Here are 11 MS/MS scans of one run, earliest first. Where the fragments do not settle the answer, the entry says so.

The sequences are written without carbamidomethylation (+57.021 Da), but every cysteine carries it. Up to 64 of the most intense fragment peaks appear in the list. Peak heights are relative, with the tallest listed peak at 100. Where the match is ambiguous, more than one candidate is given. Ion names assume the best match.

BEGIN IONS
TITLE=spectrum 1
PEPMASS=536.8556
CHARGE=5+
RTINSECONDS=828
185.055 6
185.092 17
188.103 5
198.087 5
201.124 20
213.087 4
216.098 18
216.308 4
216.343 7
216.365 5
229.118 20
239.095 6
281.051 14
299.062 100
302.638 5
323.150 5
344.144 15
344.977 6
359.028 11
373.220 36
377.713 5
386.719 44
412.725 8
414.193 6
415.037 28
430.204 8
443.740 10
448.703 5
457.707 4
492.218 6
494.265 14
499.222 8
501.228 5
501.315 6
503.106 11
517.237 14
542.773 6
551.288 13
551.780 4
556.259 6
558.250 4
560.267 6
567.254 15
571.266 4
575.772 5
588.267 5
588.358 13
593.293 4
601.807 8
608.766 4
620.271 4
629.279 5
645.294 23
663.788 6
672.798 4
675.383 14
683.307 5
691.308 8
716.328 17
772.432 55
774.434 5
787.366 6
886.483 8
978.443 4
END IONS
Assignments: 373.22 y3+ +PTR, 501.32 y4+ +K, 675.38 y6+ +SS, 772.43 y7+ +P, 386.72 y7++, 886.48 y8+ +N, 443.74 y8++, 494.27 y9++ +T, 551.29 y10++ +N, 601.81 y11++ +T, 560.27 y16+++, 229.12 b2+ +LD, 344.14 b3+ +D, 377.71 y7-H2O++, 542.77 y10-NH3++, 593.29 y11-NH3++, 629.28 b12-H2O++, 672.80 b13-H2O++, 201.12 a2+, 556.26 int(PPSHH)
Sequence: LDDPPSHHTSTSSNTNTNPSSKPTR as its M+2 isotope
P(correct): 90%
Mods: none
Elemental formula: C108H172N36O44
Theoretical neutral mass: 2677.2328 Da
Residues whose order the peaks leave open: L1-D2, P4-T9, S10-N14, P23-R25

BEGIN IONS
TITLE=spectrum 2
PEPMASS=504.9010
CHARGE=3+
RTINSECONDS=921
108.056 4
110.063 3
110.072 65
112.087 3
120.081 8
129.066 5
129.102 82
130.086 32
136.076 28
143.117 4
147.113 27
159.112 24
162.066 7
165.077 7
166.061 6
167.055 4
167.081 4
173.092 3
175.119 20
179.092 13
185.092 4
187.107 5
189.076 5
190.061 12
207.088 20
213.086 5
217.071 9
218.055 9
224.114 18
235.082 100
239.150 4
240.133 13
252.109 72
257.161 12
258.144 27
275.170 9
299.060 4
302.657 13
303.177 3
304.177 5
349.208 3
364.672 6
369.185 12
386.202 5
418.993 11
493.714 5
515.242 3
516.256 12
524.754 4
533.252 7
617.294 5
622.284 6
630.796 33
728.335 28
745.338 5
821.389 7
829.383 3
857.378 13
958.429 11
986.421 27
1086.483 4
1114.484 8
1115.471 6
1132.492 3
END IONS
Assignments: 147.11 y1+ +K, 275.17 y2+ +Q, 533.25 y4+ +EE, 745.34 y6+ +PD, 524.75 y8++ +RF, 630.80 y10++ +PD, 252.11 b2+ +NH, 129.10 y1-H2O+, 130.09 y1-NH3+, 257.16 y2-H2O+, 258.14 y2-NH3+, 386.20 y3-H2O+, 515.24 y4-H2O+, 622.28 y10-NH3++, 235.08 b2-NH3+, 224.11 a2+, 185.09 int(PD-CO), 213.09 int(PD), 304.18 int(RF), 369.19 int(PDR), 516.26 int(PDRF), 728.34 int(PDRFPD), 110.07 imm. H, 112.09 imm. R-NH3, 120.08 imm. F
Sequence: NHPDRFPDEEQK as its M+1 isotope
P(correct): 99%
Mods: none
Elemental formula: C64H94N20O23
Theoretical neutral mass: 1510.6801 Da
Protein's organism: Echinococcus multilocularis
Residues whose order the peaks leave open: N1-H2, P3-D4, R5-F6, P7-D8

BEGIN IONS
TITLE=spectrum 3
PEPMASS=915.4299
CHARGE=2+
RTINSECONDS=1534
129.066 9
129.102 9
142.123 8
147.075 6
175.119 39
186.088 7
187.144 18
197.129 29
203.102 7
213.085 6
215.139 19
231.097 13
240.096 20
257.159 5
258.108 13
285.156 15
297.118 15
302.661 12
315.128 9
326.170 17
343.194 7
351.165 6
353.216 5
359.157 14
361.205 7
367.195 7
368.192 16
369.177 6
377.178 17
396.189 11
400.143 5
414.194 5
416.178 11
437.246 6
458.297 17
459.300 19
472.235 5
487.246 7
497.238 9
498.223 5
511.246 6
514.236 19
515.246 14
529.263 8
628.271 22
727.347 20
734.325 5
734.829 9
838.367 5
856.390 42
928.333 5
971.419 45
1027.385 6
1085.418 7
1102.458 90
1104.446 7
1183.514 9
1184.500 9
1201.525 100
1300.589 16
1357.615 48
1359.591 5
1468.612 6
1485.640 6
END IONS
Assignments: 175.12 y1+ +R, 377.18 y3+ +SD, 514.24 y4+ +H, 727.35 y6+ +VN, 856.39 y7+ +E, 971.42 y8+ +D, 1102.46 y9+ +M, 1201.53 y10+ +V, 1300.59 y11+ +V, 1357.62 y12+ +G, 215.14 b2+ +IT, 472.24 b4+ +EQ, 529.26 b5+ +G, 1183.51 y10-H2O+, 1184.50 y10-NH3+, 734.83 y13-NH3++, 197.13 b2-H2O+, 326.17 b3-H2O+, 511.25 b5-H2O+, 187.14 a2+, 186.09 int(QG), 203.10 int(TE-CO), 213.09 int(TE-H2O), 231.10 int(TE), 240.10 int(EQ-H2O), 258.11 int(EQ), 285.16 int(QGV), 297.12 int(EQG-H2O), 315.13 int(EQG), 359.16 int(TEQ), 416.18 int(TEQG)
Sequence: ITEQGVVMDEVNHSDR as its M+1 isotope
P(correct): 99%
Mods: none
Elemental formula: C74H121N23O29S
Theoretical neutral mass: 1827.8421 Da
Protein's organism: Echinococcus multilocularis
Residues whose order the peaks leave open: I1-T2, E3-Q4, V11-N12, S14-D15

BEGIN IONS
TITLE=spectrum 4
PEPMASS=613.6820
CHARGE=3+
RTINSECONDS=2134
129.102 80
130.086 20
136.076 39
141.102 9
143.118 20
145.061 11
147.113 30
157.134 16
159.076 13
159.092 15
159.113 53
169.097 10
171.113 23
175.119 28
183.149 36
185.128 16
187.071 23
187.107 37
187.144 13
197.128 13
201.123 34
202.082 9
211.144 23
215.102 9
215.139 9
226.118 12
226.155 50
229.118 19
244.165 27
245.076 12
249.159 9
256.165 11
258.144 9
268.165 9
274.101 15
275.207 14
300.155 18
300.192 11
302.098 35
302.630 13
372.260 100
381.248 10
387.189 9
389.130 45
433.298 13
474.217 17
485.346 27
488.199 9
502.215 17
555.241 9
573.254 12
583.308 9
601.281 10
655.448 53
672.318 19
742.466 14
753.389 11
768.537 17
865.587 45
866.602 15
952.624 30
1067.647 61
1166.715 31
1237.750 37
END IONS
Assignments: 147.11 y1+ +K, 275.21 y2+ +K, 372.26 y3+ +P, 485.35 y4+ +L, 655.45 y6+ +GL, 768.54 y7+ +I, 865.59 y8+ +P, 433.30 y8++, 952.62 y9+ +S, 1067.65 y10+ +D, 1166.72 y11+ +V, 1237.75 y12+ +A, 187.11 b2+ +VS, 488.20 b5+ +GED, 601.28 b6+ +I, 672.32 b7+ +A, 129.10 y1-H2O+, 130.09 y1-NH3+, 169.10 b2-H2O+, 226.12 b3-H2O+, 159.11 a2+, 143.12 int(AV-CO), 145.06 int(SG), 157.13 int(IA-CO), 159.08 int(GE-CO), 171.11 int(AV), 183.15 int(PI-CO), 185.13 int(IA), 187.07 int(GE), 201.12 int(DI-CO), 211.14 int(PI), 215.10 int(VD), 226.16 int(PK), 229.12 int(DI), 245.08 int(ED), 268.17 int(PIG), 274.10 int(SGE), 300.16 int(DIA), 302.10 int(GED), 381.25 int(PIGL), 389.13 int(SGED)
Sequence: VSGEDIAVDSPIGLLPKK as its M+1 isotope
P(correct): 99%
Mods: none
Elemental formula: C82H140N20O27
Theoretical neutral mass: 1837.0197 Da
Residues whose order the peaks leave open: V1-S2, G3-D5, G13-L14

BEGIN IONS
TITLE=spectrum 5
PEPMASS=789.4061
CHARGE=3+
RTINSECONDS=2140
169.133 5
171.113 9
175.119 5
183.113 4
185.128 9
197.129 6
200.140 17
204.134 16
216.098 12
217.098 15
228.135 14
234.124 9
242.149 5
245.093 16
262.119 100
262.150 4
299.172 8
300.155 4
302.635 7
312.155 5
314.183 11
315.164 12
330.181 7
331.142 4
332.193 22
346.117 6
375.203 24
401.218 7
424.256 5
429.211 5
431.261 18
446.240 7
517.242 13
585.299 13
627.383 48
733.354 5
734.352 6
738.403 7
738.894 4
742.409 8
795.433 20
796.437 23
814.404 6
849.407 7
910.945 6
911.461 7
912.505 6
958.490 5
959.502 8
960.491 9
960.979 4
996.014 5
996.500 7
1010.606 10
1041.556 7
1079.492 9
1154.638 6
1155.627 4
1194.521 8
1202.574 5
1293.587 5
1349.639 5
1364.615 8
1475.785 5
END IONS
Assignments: 204.13 y2+ +GK, 332.19 y3+ +Q, 431.26 y4+ +V, 627.38 y6+ +PV, 742.41 y7+ +D, 1041.56 y10+ +EAV, 1154.64 y11+ +L, 1475.79 y14+ +PSH, 738.40 y14++, 910.95 y17++ +CAN, 960.49 y18++ +V, 262.12 b2+ +FN, 375.20 b3+ +I, 446.24 b4+ +A, 314.18 y3-H2O+, 315.16 y3-NH3+, 245.09 b2-NH3+, 429.21 b4-NH3+, 234.12 a2+, 169.13 int(PV-CO), 171.11 int(AV), 185.13 int(IA), 197.13 int(PV), 200.14 int(NI-CO), 228.14 int(NI), 299.17 int(NIA), 300.16 int(EAV), 312.16 int(VDP), 331.14 int(AVC), 346.12 int(CAN), 424.26 int(PVVQ)
Sequence: FNIAVCANPSHLEAVDPVVQGK as its M+1 isotope
P(correct): 99%
Mods: only the fixed ones
Elemental formula: C104H165N29O32S
Theoretical neutral mass: 2364.1896 Da
Protein's organism: Echinococcus multilocularis
Residues whose order the peaks leave open: F1-N2, C6-N8, P9-H11, E13-V15, P17-V18, G21-K22

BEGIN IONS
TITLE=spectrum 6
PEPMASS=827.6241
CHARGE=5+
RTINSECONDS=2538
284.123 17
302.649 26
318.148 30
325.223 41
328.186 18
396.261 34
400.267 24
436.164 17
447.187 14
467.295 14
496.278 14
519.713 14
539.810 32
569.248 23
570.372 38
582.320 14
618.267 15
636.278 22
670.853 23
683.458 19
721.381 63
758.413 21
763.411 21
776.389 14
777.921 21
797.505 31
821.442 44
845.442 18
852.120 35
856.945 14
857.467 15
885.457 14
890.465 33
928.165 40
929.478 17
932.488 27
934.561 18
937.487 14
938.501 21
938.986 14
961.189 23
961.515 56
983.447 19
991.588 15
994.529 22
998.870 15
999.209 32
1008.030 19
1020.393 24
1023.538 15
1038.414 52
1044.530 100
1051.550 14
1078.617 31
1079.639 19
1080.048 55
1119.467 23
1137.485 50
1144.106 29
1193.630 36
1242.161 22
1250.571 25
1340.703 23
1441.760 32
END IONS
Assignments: 400.27 y3+ +RPK, 570.37 y5+ +GI, 683.46 y6+ +L, 797.51 y7+ +N, 934.56 y8+ +H, 991.59 y9+ +G, 1078.62 y10+ +S, 539.81 y10++, 1193.63 y11+ +D, 1340.70 y12+ +F, 670.85 y12++, 1441.76 y13+ +T, 721.38 y13++, 777.92 y14++ +I, 821.44 y15++ +S, 856.95 y16++ +A, 938.50 y17++ +Y, 1044.53 y19++ +PD, 1080.05 y20++ +A, 1144.11 y21++ +K, 1242.16 y23++ +PV, 852.12 y24+++ +A, 890.47 y25+++ +D, 928.17 y26+++ +L, 961.19 y27+++ +V, 998.87 y28+++ +L, 436.16 b3+ +FQC, 636.28 b5+ +SL, 1038.41 b9+, 1137.49 b10+ +V, 1250.57 b11+ +L, 929.48 y17-H2O++, 618.27 b5-H2O+, 1020.39 b9-H2O+, 1119.47 b10-H2O+, 284.12 int(DAP), 325.22 int(PVK), 328.19 int(VLD), 396.26 int(APVK), 447.19 int(APDY), 999.21 y28+++ 13C
Sequence: FQCSLTEDGVLVLDAPVKAPDYASITFDSGHNLGIRPK as its M+3 isotope
P(correct): 99%
Mods: only the fixed ones
Elemental formula: C184H288N48O58S
Theoretical neutral mass: 4130.0783 Da
Protein's organism: Echinococcus multilocularis
Residues whose order the peaks leave open: F1-C3, S4-L5, T6-G9, P16-V17, P20-D21, G34-I35, R36-K38

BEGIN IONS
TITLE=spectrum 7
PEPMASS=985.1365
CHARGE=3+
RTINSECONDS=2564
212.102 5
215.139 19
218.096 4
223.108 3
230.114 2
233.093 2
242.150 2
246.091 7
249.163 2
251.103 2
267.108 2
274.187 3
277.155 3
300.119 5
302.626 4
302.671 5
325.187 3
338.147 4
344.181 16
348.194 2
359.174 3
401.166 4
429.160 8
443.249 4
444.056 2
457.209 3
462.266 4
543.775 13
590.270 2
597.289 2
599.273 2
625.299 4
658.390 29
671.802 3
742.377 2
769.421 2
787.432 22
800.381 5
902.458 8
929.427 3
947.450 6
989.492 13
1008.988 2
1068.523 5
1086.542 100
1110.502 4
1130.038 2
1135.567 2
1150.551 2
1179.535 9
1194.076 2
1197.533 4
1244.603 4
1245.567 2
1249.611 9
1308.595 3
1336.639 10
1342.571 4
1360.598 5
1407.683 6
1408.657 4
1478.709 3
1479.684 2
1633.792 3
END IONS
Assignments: 274.19 y2+ +VR, 462.27 y4+ +ST, 658.39 y6+ +PV, 787.43 y7+ +E, 902.46 y8+ +D, 989.49 y9+ +S, 1086.54 y10+ +P, 543.78 y10++, 1249.61 y11+ +Y, 625.30 y11++, 1336.64 y12+ +S, 1407.68 y13+ +A, 1478.71 y14+ +A, 215.14 b2+ +TL, 344.18 b3+ +E, 443.25 b4+ +V, 800.38 b8+, 947.45 b9+ +F, 1110.50 b10+ +Y, 1197.53 b11+ +S, 1360.60 b12+ +Y, 769.42 y7-H2O+, 1068.52 y10-H2O+, 597.29 b6-H2O+, 929.43 b9-H2O+, 1179.54 b11-H2O+, 212.10 int(AAS-H2O), 223.11 int(YS-CO), 230.11 int(AAS), 233.09 int(YS-H2O), 251.10 int(YS), 277.16 int(YL), 300.12 int(PSD), 348.19 int(YLA), 401.17 int(EVGD), 429.16 int(PSDE)
Sequence: TLEVGDGQFYSYLAASYPSDEPVSTVR as its M+2 isotope
P(correct): 99%
Mods: none
Elemental formula: C132H195N31O46
Theoretical neutral mass: 2950.3872 Da
Protein's organism: Echinococcus multilocularis
Residues whose order the peaks leave open: T1-L2, G5-Q8, P22-V23, S24-T25, V26-R27

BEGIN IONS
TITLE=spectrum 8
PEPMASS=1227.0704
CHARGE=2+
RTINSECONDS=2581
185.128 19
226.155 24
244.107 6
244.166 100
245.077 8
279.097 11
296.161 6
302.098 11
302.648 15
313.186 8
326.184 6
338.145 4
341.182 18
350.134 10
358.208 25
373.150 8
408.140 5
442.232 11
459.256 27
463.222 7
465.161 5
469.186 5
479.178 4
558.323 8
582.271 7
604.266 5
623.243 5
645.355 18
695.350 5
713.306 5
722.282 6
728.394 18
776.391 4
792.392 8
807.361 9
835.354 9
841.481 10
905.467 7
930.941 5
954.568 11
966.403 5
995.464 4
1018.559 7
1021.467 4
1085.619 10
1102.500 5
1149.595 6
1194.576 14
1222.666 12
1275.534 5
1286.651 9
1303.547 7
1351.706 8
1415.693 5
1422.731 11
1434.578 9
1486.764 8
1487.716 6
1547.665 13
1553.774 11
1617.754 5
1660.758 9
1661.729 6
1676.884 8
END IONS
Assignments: 244.17 y2+ +PK, 358.21 y3+ +N, 459.26 y4+ +T, 558.32 y5+ +V, 645.36 y6+ +S, 792.39 y7+ +M(+15.99), 905.47 y8+ +I, 1018.56 y9+ +L, 1149.60 y10+ +M, 1286.65 y11+ +H, 1415.69 y12+ +E, 930.94 y16++, 995.46 y17++ +E, 185.13 b2+ +IA, 463.22 b4+ +YD, 835.35 b7+ +EGW, 966.40 b8+ +M, 1303.55 b11+ +AEH, 1434.58 b12+ +M, 1547.67 b13+ +L, 1660.76 b14+ +I, 226.16 y2-H2O+, 341.18 y3-NH3+, 442.23 y4-NH3+, 728.39 y7-CH4SO+, 841.48 y8-CH4SO+, 1222.67 y11-CH4SO+, 1351.71 y12-CH4SO+, 1422.73 y13-CH4SO+, 1553.77 y14-CH4SO+, 807.36 a7+, 1194.58 parent-CH4SO++, 244.11 int(GW), 245.08 int(DE), 279.10 int(YD), 302.10 int(DEG), 338.15 int(AEH), 350.13 int(AYD), 373.15 int(EGW), 408.14 int(YDE), 465.16 int(YDEG), 469.19 int(MAEH), 479.18 int(AYDE)
Sequence: IAYDEGWMAEHMLIM(+15.99)SVTNPK as its M+1 isotope
P(correct): 99%
Mods: oxidation on M15
Elemental formula: C108H166N26O33S3
Theoretical neutral mass: 2451.1273 Da
Residues whose order the peaks leave open: I1-A2, Y3-D4, G6-W7, P20-K21

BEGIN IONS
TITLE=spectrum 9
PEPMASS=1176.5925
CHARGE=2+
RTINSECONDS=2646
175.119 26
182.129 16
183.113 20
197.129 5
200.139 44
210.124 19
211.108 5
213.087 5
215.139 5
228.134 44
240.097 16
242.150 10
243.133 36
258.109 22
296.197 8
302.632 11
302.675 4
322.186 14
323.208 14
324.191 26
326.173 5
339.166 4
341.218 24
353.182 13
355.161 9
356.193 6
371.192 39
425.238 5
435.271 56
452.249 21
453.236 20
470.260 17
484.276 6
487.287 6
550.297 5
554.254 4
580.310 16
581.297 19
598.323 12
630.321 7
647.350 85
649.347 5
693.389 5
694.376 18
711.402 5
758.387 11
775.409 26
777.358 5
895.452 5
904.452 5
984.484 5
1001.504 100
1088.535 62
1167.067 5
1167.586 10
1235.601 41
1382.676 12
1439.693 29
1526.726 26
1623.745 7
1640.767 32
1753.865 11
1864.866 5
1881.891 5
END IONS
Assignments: 175.12 y1+ +R, 322.19 y2+ +F, 435.27 y3+ +L, 550.30 y4+ +D, 647.35 y5+ +P, 775.41 y6+ +Q, 904.45 y7+ +E, 1001.50 y8+ +P, 1088.54 y9+ +S, 1235.60 y10+ +F, 1382.68 y11+ +F, 1439.69 y12+ +G, 1526.73 y13+ +S, 1640.77 y14+ +N, 1753.87 y15+ +L, 228.13 b2+ +QV, 341.22 b3+ +L, 470.26 b4+ +E, 598.32 b5+ +Q, 711.40 b6+ +L, 630.32 y5-NH3+, 758.39 y6-NH3+, 984.48 y8-NH3+, 1623.75 y14-NH3+, 210.12 b2-H2O+, 211.11 b2-NH3+, 323.21 b3-H2O+, 324.19 b3-NH3+, 452.25 b4-H2O+, 453.24 b4-NH3+, 580.31 b5-H2O+, 581.30 b5-NH3+, 693.39 b6-H2O+, 694.38 b6-NH3+, 895.45 b8-NH3+, 200.14 a2+, 213.09 int(PD), 215.14 int(LE-CO), 240.10 int(EQ-H2O), 242.15 int(QL), 243.13 int(LE), 258.11 int(EQ), 326.17 int(PDL), 353.18 int(LEQ-H2O), 355.16 int(PEQ), 356.19 int(QLN), 371.19 int(LEQ), 484.28 int(LEQL)
Sequence: QVLEQLNSGFFSPEQPDLFR as its M+1 isotope
P(correct): 99%
Mods: none
Elemental formula: C107H159N27O33
Theoretical neutral mass: 2350.1594 Da
Protein's organism: Echinococcus multilocularis
Residues whose order the peaks leave open: Q1-V2

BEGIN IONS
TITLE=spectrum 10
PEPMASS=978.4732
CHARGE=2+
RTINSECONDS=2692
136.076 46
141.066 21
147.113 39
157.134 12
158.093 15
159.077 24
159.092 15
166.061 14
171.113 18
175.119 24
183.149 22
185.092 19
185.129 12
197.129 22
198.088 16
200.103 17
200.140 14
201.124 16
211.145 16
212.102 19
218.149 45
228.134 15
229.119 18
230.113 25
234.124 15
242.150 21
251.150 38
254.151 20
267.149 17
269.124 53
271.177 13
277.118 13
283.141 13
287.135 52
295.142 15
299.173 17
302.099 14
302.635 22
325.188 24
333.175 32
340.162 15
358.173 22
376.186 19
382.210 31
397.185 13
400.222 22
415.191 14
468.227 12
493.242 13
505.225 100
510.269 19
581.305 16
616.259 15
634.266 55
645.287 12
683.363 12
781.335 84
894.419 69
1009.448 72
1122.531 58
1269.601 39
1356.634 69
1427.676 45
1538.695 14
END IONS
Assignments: 147.11 y1+ +K, 218.15 y2+ +A, 333.18 y3+ +D, 505.23 y5+ +GD, 634.27 y6+ +E, 781.34 y7+ +F, 894.42 y8+ +L, 1009.45 y9+ +D, 1122.53 y10+ +L, 1269.60 y11+ +F, 1356.63 y12+ +S, 1427.68 y13+ +A, 242.15 b3+ +GAI, 299.17 b4+ +G, 400.22 b5+ +T, 200.14 y2-H2O+, 201.12 y2-NH3+, 616.26 y6-H2O+, 1538.70 y14-NH3+, 382.21 b5-H2O+, 510.27 b6-H2O+, 581.31 b7-H2O+, 271.18 a4+, 141.07 int(GT-H2O), 157.13 int(AI-CO), 159.08 int(GT), 171.11 int(IG), 185.13 int(AI), 200.10 int(QA), 212.10 int(TQ-H2O), 229.12 int(LD), 230.11 int(TQ), 269.12 int(GTQ-H2O), 277.12 int(FE), 287.14 int(GTQ), 302.10 int(EGD), 358.17 int(GTQA), 376.19 int(FLD)
Sequence: GAIGTQASFLDLFEGDDAK as its M+1 isotope
P(correct): 99%
Mods: none
Elemental formula: C86H131N21O31
Theoretical neutral mass: 1953.9320 Da
Protein's organism: Echinococcus multilocularis
Residues whose order the peaks leave open: G1-I3, G15-D16

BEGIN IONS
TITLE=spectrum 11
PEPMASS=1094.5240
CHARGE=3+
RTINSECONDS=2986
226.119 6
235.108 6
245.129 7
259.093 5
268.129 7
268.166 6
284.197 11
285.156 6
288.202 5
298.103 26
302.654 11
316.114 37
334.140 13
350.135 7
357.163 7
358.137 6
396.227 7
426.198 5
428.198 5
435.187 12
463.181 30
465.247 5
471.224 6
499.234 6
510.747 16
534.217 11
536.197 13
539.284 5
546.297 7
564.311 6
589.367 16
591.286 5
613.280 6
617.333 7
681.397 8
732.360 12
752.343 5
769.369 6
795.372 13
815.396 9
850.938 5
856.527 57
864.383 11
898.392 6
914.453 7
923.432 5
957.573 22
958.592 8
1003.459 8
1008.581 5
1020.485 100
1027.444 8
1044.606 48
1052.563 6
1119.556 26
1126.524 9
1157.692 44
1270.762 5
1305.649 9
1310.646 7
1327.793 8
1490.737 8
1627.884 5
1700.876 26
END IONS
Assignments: 499.23 b5+, 613.28 b6+ +N
Sequence: LGCAPNSNFADIQN(+0.98)QPFFASIDWVALEQK
P(correct): 15%
Other possibilities: LGCAPNSN(+0.98)FADIQNQPFFASIDWVALEQK (prob. 10%); VISDLRDQLNASGGDADGMSSQYVDENLRR (prob. 5%)

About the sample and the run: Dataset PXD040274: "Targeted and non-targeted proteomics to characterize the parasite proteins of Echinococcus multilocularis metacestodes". Sample origin: Echinococcus multilocularis. Conditions of this sample: material: metacestode vesicle tissue; method: nanoLC C18, Q Exactive, data-dependent label-free. The digest was prepared with trypsin. Tandem mass spectra were obtained by HCD.